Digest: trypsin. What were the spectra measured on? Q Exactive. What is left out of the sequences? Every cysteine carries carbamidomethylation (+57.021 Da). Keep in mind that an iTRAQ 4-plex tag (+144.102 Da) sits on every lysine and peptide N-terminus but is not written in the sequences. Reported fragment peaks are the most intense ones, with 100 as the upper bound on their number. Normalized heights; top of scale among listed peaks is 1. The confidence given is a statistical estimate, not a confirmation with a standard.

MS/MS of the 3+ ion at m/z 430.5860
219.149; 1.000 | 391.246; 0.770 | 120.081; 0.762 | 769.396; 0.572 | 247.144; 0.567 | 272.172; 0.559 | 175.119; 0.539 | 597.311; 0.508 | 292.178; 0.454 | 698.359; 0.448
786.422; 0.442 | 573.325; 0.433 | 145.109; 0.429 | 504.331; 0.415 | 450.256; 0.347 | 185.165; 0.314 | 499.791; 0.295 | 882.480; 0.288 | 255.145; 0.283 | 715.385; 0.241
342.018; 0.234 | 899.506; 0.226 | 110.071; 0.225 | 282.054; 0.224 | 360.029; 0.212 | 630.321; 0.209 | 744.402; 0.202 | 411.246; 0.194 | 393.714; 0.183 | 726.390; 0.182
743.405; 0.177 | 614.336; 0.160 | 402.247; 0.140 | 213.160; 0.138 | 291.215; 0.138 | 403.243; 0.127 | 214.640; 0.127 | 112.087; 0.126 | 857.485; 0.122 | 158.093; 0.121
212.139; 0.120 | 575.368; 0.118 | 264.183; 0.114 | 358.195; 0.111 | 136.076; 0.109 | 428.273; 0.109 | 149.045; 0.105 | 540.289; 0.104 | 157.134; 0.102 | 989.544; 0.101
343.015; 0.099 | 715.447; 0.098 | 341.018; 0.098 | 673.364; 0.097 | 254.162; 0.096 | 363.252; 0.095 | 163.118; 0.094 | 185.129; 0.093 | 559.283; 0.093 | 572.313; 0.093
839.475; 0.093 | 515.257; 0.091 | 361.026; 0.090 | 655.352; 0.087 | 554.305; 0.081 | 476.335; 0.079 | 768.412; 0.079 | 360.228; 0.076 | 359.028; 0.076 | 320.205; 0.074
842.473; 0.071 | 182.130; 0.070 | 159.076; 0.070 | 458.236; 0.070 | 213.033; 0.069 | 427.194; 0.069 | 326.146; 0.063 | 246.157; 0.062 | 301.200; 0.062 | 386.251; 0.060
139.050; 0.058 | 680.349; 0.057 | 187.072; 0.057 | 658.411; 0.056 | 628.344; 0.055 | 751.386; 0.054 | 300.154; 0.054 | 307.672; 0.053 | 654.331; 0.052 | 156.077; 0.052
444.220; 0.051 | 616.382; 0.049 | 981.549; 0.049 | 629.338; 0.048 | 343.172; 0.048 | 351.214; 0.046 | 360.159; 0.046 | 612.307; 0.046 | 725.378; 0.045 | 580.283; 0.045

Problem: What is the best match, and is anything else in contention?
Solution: FVIATGERPR [99%]

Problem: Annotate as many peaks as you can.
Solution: 175.119 is y1 | 272.172 is y2 | 428.273 is y3 | 214.640 is y3^2 | 614.336 is y5 | 307.672 is y5^2 | 715.385 is y6 | 358.195 is y6^2 | 786.422 is y7 | 393.714 is y7^2 | 899.506 is y8 | 450.256 is y8^2 | 499.791 is y9^2 | 292.178 is b1 | 391.246 is b2 | 504.331 is b3 | 575.368 is b4 | 158.093 is y1-NH3 | 254.162 is y2-H2O | 255.145 is y2-NH3 | 411.246 is y3-NH3 | 540.289 is y4-NH3 | 597.311 is y5-NH3 | 698.359 is y6-NH3 | 768.412 is y7-H2O | 769.396 is y7-NH3 | 882.480 is y8-NH3 | 981.549 is y9-NH3 | 658.411 is b5-H2O | 264.183 is a1 | 363.252 is a2 | 476.335 is a3 | 157.134 is internal IA-CO | 159.076 is internal TG | 185.129 is internal IA | 185.165 is internal VI-CO | 187.072 is internal GE | 213.160 is internal VI | 343.172 is internal GER | 444.220 is internal TGER | 112.087 is imm R-NH3 | 120.081 is imm F | 145.109 is tag ion

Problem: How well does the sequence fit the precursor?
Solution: With a calculated m/z of 430.5864, the error comes to -0.9 ppm.

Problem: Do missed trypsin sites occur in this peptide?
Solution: Count: 0.

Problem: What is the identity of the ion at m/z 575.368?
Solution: m/z 575.368 = b4; the first 4 residues (FVIA), charge 1+.